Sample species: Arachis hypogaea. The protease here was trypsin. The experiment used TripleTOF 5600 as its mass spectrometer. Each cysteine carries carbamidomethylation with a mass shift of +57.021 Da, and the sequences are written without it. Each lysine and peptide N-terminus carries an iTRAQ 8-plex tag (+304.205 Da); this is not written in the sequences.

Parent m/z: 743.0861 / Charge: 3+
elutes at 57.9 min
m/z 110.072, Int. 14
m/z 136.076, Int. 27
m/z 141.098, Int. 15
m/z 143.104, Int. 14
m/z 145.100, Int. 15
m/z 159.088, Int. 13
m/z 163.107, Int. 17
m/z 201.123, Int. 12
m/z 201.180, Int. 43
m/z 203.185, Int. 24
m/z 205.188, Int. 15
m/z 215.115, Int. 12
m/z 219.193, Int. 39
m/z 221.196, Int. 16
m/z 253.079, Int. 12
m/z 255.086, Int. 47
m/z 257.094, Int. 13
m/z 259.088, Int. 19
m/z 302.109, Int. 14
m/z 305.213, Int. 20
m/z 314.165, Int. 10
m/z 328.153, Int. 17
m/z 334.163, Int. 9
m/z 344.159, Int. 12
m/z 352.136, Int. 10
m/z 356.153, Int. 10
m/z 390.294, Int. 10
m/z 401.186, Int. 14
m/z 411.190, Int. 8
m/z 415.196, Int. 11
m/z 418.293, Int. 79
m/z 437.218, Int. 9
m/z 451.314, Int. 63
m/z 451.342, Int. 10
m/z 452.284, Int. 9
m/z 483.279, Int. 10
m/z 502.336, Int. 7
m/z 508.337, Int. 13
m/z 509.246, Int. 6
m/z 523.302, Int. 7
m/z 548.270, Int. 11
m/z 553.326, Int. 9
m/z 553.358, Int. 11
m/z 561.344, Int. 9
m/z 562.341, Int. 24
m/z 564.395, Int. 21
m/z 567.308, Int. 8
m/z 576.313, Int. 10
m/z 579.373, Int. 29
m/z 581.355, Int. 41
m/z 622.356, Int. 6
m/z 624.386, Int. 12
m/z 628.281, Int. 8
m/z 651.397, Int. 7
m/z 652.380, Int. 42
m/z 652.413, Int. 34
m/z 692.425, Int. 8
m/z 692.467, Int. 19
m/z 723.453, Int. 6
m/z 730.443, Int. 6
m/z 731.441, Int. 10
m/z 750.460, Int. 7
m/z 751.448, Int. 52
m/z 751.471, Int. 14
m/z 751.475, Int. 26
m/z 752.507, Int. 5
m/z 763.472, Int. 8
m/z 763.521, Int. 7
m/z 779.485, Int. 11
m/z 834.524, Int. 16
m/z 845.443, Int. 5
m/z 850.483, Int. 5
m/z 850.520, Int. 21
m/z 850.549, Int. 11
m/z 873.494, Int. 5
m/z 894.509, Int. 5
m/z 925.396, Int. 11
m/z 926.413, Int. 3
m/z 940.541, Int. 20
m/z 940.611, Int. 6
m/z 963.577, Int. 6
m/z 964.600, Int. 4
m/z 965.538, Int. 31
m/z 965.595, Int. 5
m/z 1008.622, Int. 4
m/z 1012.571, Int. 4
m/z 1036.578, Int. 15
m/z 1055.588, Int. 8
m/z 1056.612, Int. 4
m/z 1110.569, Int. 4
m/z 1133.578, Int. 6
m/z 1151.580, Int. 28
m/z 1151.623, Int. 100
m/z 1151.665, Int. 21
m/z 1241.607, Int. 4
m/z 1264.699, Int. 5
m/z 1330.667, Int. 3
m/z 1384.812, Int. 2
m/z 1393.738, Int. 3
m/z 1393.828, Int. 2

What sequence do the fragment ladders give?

With m/z 743.0861 and charge 3+, the precursor has a neutral mass of 2226.236 Da.

Take water plus a proton (19.018) as the start and read the y series from the C-terminus:
y1 451.314: +432.296 = K(+304.21)
y2 579.373: +128.059 = Q
y3 692.467: +113.094 = L/I
y5 834.524: +142.057 = a mass that would fit A + A
y6 963.577: +129.053 = E
Whole peptide (MH+) minus the last y ion: 1263.67 = a gap, left open

Starting from a proton (1.007), the b series reads from the N-terminus:
b1 418.293: +417.286 = L/I with the terminal +304.21
b2 581.355: +163.062 = Y
b3 652.380: +71.025 = A
b5 850.520: +198.140 = a mass that would fit V + V
b6 965.538: +115.018 = D
b7 1036.578: +71.040 = A
b8 1151.623: +115.045 = D
b9 1264.699: +113.076 = L/I
b10 1393.738: +129.039 = E

Reading, N- to C-terminus: LYA{198.140}DADLE{142.057}LQK (unresolved stretches are given as masses). L = Leu or Ile.

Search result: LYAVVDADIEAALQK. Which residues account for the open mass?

198.140: VV, 198.137 by calculation
142.057: AA, 142.074 by calculation
The whole peptide comes to 2226.272 Da, against 2226.236 measured.

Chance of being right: 0.99
Peak labels: 136.08: imm(Y); 390.29: a1; 418.29: b1; 451.31: y1; 553.36: a2; 562.34: y2-NH3; 579.37: y2; 581.36: b2; 624.39: a3; 652.38: b3; 692.47: y3; 751.47: b4; 834.52: y5; 850.52: b5; 963.58: y6; 965.54: b6; 1036.58: b7; 1151.62: b8; 1264.70: b9; 1393.74: b10